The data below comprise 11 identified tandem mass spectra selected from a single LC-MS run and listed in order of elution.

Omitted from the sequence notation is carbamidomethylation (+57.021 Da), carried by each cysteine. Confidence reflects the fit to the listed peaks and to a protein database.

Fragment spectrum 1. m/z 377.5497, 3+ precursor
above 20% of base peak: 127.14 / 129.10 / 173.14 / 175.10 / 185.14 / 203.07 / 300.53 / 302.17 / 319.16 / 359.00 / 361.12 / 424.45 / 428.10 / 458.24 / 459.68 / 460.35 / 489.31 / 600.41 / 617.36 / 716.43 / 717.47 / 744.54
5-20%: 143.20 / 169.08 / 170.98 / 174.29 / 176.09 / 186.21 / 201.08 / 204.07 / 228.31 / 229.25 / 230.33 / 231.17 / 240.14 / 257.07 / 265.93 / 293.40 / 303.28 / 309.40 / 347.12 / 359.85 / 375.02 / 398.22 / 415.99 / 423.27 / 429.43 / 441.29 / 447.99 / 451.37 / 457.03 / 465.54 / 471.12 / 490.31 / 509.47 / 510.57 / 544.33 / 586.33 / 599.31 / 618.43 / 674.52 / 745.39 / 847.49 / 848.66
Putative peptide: IVAMVQKGER - 99%
Elemental formula: C48H87N15O14S; From protein: RNA polymerase sigma factor RpoD (rpoD, A0A2N9AYB8)
Fragment ions:
* 175.10 = y1
* 185.14 = a2
* 309.40 = y5++
* 359.00 = y6++
* 361.12 = y3
* 424.45 = y7++
* 459.68 = y8++
* 489.31 = y4
* 490.31 = y4 isotope
* 509.47 = y9++
* 617.36 = y5
* 618.43 = y5 isotope
* 716.43 = y6
* 717.47 = y6 isotope
* 847.49 = y7

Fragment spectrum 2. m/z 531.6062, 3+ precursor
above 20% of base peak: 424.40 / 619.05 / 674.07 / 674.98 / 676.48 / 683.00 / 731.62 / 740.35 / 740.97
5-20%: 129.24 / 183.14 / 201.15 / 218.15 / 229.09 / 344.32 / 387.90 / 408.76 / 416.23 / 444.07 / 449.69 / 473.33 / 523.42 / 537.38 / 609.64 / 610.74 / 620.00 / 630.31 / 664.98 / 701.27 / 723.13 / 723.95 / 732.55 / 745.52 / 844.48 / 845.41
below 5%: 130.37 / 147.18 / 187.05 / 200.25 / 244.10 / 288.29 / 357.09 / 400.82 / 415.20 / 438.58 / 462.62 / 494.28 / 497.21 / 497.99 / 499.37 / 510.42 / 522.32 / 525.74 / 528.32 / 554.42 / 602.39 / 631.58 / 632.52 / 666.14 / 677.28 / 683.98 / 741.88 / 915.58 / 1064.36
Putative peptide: IDQYQEERDRLK - 99%
Elemental formula: C67H109N21O24; From protein: Cyclic nucleotide-binding domain-containing protein (eshA, A0A1P8QJB3)
Fragment ions:
* 129.24 = y1-H2O
* 147.18 = y1
* 201.15 = a2
* 229.09 = b2
* 344.32 = y5++
* 357.09 = b3
* 408.76 = y6++
* 416.23 = y3
* 473.33 = y7++
* 537.38 = y8++
* 619.05 = y9++
* 630.31 = b5-H2O
* 674.07 = y10-H2O++
* 683.00 = y10++
* 731.62 = y11-H2O++
* 740.35 = y11++

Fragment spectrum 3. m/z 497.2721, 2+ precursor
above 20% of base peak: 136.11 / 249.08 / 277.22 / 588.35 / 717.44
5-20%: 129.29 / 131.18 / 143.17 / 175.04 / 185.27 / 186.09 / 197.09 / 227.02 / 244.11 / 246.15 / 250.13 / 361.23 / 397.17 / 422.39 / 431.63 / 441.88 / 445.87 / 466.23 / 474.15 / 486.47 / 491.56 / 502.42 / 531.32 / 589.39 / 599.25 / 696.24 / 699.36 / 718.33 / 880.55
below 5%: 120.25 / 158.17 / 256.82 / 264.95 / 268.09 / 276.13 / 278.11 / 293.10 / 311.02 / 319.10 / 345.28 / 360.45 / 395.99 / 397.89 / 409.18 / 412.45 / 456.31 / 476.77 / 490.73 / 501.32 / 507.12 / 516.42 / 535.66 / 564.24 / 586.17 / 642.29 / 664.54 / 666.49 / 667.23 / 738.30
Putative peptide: LYEGGLSVR - 99%
Elemental formula: C44H72N12O14
Fragment ions:
* 136.11 = imm. Y
* 158.17 = y1-NH3
* 175.04 = y1
* 249.08 = a2
* 277.22 = b2
* 361.23 = y3
* 456.31 = y4-H2O
* 531.32 = y5
* 588.35 = y6
* 589.39 = y6 isotope
* 699.36 = y7-H2O
* 717.44 = y7
* 718.33 = y7 isotope
* 880.55 = y8

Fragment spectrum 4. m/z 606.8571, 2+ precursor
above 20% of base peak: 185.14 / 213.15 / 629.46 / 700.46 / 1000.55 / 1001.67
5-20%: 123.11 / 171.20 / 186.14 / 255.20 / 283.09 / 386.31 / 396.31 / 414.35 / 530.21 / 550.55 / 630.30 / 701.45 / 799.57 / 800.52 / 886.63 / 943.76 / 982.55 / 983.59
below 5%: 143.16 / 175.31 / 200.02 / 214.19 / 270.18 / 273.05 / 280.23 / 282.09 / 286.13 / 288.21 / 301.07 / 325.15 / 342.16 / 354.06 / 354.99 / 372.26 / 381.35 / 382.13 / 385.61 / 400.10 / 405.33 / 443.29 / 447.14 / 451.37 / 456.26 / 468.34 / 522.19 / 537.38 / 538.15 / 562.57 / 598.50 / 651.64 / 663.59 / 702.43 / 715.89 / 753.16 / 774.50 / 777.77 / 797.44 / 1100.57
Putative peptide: IVGGSVAVNQLR - 99%
Elemental formula: C52H93N17O16; From protein: Two component, sigma54 specific, transcriptional regulator, Fis family (Mchl_3050, B7KRF2)
Fragment ions:
* 175.31 = y1
* 185.14 = a2
* 213.15 = b2
* 288.21 = y2
* 386.31 = a5
* 396.31 = b5-H2O
* 414.35 = b5
* 530.21 = y4
* 629.46 = y5
* 630.30 = y5 isotope
* 700.46 = y6
* 701.45 = y6 isotope
* 797.44 = b9
* 799.57 = y7
* 800.52 = y7 isotope
* 886.63 = y8
* 943.76 = y9
* 982.55 = y10-H2O
* 983.59 = y10-NH3
* 1000.55 = y10
* 1001.67 = y10 isotope

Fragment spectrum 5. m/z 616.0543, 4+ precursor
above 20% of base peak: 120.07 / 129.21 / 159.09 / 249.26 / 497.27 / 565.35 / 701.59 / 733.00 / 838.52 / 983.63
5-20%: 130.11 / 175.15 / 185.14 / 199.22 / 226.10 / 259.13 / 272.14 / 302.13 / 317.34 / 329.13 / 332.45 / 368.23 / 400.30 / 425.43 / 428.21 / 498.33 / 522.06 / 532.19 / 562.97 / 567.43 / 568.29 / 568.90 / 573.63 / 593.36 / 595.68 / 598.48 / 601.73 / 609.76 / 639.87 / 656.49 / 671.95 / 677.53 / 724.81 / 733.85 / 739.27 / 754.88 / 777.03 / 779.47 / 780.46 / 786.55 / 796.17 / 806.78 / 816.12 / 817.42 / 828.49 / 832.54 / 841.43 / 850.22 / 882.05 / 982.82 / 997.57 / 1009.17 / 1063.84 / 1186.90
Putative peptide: AMKDAFDAFWSQPKPEDPKPR - 99%
Elemental formula: C112H165N29O32S
Fragment ions:
* 120.07 = imm. F
* 159.09 = imm. W
* 175.15 = y1
* 185.14 = b2-H2O
* 249.26 = y4++
* 259.13 = b5++
* 272.14 = y2
* 400.30 = y3
* 428.21 = b4-H2O
* 497.27 = y4
* 498.33 = y4 isotope
* 532.19 = y9++ or y13-H2O+++
* 639.87 = y11++
* 733.00 = y12++
* 739.27 = b13-H2O++
* 779.47 = b7
* 806.78 = y13++
* 838.52 = y7
* 850.22 = b8
* 982.82 = b17++
* 997.57 = b9

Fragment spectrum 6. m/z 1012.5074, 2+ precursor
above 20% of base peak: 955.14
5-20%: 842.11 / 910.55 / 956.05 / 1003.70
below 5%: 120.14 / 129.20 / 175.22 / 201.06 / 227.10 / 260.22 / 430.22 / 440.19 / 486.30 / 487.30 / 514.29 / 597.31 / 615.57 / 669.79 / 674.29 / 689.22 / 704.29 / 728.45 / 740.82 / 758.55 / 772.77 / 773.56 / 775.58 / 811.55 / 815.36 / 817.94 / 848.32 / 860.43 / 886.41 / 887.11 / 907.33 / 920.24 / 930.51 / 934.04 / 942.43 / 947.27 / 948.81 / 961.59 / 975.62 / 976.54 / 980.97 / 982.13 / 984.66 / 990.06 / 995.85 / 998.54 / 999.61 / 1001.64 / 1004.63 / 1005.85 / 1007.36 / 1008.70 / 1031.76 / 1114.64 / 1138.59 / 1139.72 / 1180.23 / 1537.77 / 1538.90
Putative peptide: DPEGRPTVFDGLPEELPR - 90%
Elemental formula: C89H138N24O30; From protein: Pseudouridine synthase (KEC54_21785, A0AAX3WC06)
Fragment ions:
* 120.14 = imm. F
* 175.22 = y1
* 514.29 = y4
* 842.11 = y15++
* 910.55 = y8
* 955.14 = y17++
* 999.61 = b9
* 1003.70 = parent-H2O++
* 1114.64 = b10

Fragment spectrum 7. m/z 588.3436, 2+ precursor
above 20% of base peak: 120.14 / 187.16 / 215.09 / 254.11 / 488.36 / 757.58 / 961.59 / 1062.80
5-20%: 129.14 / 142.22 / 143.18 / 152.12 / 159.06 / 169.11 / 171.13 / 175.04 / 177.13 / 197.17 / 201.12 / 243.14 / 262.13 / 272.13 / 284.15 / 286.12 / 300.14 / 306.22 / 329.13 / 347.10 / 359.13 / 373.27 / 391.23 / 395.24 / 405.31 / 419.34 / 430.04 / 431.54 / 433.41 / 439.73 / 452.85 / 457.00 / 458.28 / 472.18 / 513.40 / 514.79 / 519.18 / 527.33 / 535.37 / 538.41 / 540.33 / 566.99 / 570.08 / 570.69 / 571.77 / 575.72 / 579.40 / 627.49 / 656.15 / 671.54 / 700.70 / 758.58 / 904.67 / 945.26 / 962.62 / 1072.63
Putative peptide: LTGFGLVEALR - 99%
Elemental formula: C54H90N14O15
Fragment ions:
* 120.14 = imm. F
* 175.04 = y1
* 187.16 = a2
* 197.17 = b2-H2O
* 215.09 = b2
* 254.11 = b3-H2O
* 272.13 = b3
* 359.13 = y3
* 391.23 = a4
* 419.34 = b4
* 452.85 = y8++
* 458.28 = b5-H2O
* 488.36 = y4
* 579.40 = parent-H2O++
* 700.70 = y6
* 757.58 = y7
* 758.58 = y7 isotope
* 904.67 = y8
* 961.59 = y9
* 962.62 = y9 isotope
* 1062.80 = y10

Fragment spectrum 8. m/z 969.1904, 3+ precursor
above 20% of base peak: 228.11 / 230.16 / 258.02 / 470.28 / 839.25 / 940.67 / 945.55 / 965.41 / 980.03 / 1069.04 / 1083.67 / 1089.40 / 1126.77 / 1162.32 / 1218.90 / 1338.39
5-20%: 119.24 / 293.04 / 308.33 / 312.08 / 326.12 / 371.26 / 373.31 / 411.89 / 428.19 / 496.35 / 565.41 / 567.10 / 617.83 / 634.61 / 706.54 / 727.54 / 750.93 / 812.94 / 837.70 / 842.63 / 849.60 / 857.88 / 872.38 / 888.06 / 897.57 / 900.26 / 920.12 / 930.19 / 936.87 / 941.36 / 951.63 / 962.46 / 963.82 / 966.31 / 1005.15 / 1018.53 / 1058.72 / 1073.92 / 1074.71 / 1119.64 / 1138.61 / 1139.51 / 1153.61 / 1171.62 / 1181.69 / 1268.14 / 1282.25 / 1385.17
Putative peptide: LSGLVLADGAEPGGAAAAGHAGVAYGITGLLR - 90%
Elemental formula: C128H209N37O40
Fragment ions:
* 230.16 = a3
* 258.02 = b3
* 371.26 = b4
* 470.28 = b5
* 565.41 = b6-H2O
* 812.94 = y27+++
* 849.60 = b20-H2O++
* 897.57 = b10
* 940.67 = y21++
* 945.55 = y9-H2O
* 1005.15 = y22++
* 1069.04 = y24++
* 1089.40 = b25++
* 1119.64 = y11
* 1126.77 = y25++
* 1162.32 = y26++
* 1218.90 = y27++
* 1268.14 = y28++

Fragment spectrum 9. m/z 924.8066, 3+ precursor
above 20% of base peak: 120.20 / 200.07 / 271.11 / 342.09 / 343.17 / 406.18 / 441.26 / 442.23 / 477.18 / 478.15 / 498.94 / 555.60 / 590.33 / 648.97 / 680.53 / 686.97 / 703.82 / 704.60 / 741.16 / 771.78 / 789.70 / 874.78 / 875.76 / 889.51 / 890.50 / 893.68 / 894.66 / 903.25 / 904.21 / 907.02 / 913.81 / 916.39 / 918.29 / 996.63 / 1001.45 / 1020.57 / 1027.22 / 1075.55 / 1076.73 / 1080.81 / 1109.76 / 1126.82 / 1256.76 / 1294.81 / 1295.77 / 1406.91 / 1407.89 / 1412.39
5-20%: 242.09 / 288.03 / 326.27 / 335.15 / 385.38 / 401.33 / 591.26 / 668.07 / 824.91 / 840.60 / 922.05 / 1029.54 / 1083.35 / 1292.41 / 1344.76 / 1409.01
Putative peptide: NLPDRTVEALFSGPAESVDALLAACR - 90%
Elemental formula: C119H194N34O40S; From protein: acylphosphatase (acyP, A0A2N9APY7)
Fragment ions:
* 120.20 = imm. F
* 200.07 = a2
* 335.15 = y2
* 406.18 = y3
* 477.18 = y4
* 478.15 = y4 isotope
* 498.94 = b9++
* 555.60 = b10++
* 590.33 = y5
* 591.26 = y5 isotope
* 686.97 = y13++
* 840.60 = b16-H2O++
* 889.51 = y8
* 890.50 = y8 isotope
* 996.63 = b9
* 1029.54 = y20-H2O++
* 1075.55 = y10
* 1109.76 = b10
* 1256.76 = b11

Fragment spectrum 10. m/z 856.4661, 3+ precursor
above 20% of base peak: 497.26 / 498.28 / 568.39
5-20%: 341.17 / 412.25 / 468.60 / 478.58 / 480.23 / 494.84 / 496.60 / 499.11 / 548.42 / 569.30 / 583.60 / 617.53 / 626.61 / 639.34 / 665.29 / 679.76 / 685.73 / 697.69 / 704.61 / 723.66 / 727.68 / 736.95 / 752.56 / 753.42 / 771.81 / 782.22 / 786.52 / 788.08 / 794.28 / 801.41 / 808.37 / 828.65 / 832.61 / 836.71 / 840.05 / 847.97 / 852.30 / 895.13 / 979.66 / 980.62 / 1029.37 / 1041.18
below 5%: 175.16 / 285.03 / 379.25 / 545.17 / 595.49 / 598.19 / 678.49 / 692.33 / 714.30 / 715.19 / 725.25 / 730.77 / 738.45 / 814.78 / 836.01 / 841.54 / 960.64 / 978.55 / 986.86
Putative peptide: DKALASYGLDAAAEVLGGILAAPPQR - 90%
Elemental formula: C114H187N31O36
Fragment ions:
* 175.16 = y1
* 480.23 = y4-NH3
* 497.26 = y4
* 498.28 = y4 isotope
* 568.39 = y5
* 569.30 = y5 isotope
* 639.34 = y6
* 738.45 = b15++
* 752.56 = y7
* 852.30 = b18++
* 979.66 = y10
* 980.62 = y10 isotope

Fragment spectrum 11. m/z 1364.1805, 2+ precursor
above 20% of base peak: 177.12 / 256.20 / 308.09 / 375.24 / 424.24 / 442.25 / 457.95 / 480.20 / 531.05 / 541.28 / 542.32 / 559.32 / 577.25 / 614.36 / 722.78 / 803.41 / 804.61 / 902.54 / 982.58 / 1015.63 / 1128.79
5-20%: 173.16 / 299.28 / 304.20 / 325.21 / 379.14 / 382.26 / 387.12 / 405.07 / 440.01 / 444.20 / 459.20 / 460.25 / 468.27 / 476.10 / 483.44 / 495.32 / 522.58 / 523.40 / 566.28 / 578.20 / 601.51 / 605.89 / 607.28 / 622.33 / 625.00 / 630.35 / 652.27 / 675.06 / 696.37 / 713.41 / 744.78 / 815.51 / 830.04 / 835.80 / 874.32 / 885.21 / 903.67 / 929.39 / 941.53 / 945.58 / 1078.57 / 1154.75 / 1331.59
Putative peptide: VSATTVAQSLDVAQALTQAGYTATAMTG - 90%
Elemental formula: C115H191N31O43S
Fragment ions:
* 177.12 = y2
* 308.09 = y3
* 379.14 = y4
* 442.25 = b5-H2O
* 460.25 = b5
* 480.20 = y5
* 541.28 = b6-H2O
* 559.32 = b6
* 630.35 = b7
* 652.27 = y7
* 815.51 = y8
* 941.53 = b10-NH3
* 1154.75 = b12-H2O

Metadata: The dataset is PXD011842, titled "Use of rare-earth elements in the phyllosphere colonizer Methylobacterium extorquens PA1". The sample analysed here came from Methylorubrum extorquens PA1. Sample conditions: strain: PA1; material: bacterial cells. enzyme=trypsin. How were the spectra acquired? On Orbitrap Fusion, using HCD. Fragments were measured at unit resolution, so match them within 0.5 m/z.